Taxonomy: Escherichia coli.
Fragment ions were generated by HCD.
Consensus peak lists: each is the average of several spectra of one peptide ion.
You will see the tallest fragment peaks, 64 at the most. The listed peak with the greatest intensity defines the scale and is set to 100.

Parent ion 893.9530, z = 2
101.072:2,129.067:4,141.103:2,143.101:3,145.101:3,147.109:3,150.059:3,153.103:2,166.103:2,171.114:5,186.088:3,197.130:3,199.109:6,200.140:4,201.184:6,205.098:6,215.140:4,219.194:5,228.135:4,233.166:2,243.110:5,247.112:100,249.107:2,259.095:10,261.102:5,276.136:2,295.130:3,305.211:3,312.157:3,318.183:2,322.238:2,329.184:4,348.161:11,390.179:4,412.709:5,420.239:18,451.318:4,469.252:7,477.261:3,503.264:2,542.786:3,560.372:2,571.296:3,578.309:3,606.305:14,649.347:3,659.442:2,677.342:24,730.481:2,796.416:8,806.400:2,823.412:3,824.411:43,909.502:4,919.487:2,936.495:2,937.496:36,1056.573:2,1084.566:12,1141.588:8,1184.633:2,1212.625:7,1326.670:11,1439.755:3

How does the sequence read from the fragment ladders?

In neutral form, the 2+ precursor at m/z 893.9530 has a mass of 1785.891 Da.

y series, read from the C-terminus, starting from water plus a proton (19.018):
y1 150.059: +131.041 = M
y2 247.112: +97.053 = P
y3 348.161: +101.049 = T
Final y -> MH+: 1438.74 = a gap, left open

b ladder as read from the N-terminus, with a proton (1.007) as the base:
b1 420.239: +419.232 = D with the terminal +304.21
b2 477.261: +57.022 = G
b3 606.305: +129.044 = E
b4 677.342: +71.037 = A
b5 824.411: +147.069 = F
b6 937.496: +113.085 = L/I
b7 1084.566: +147.070 = F
b8 1141.588: +57.022 = G
b9 1212.625: +71.037 = A
b10 1326.670: +114.045 = N
b11 1439.755: +113.085 = L/I
From the end of the b ladder to the whole peptide (MH+, less water): 329.13 = a gap, left open

The peptide assignment is [iTRAQ8plex]-DGEAFLFGANITPM, for which the calculated mass is 1785.891 Da. The mass differences alone cannot distinguish L from I.

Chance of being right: 99%
Ion assignments:
m/z 101.072: internal GA-CO
m/z 129.067: internal GA
m/z 150.059: y1+
m/z 171.114: internal TP-CO
m/z 186.088: internal AN
m/z 197.130: internal IT-H2O
m/z 199.109: internal TP
m/z 200.140: internal NI-CO
m/z 205.098: internal FG
m/z 215.140: internal IT
m/z 228.135: internal NI
m/z 243.110: internal GAN
m/z 247.112: y2+
m/z 276.136: internal FGA
m/z 305.211: whole tag
m/z 318.183: internal LFG
m/z 329.184: internal NIT
m/z 348.161: y3+
m/z 390.179: internal FGAN
m/z 420.239: b1+
m/z 477.261: b2+
m/z 578.309: a3+
m/z 606.305: b3+
m/z 649.347: a4+
m/z 677.342: b4+
m/z 796.416: a5+
m/z 806.400: b5-H2O+
m/z 824.411: b5+
m/z 909.502: a6+
m/z 919.487: b6-H2O+
m/z 937.496: b6+
m/z 1056.573: a7+
m/z 1084.566: b7+
m/z 1141.588: b8+
m/z 1184.633: a9+
m/z 1212.625: b9+
m/z 1326.670: b10+
m/z 1439.755: b11+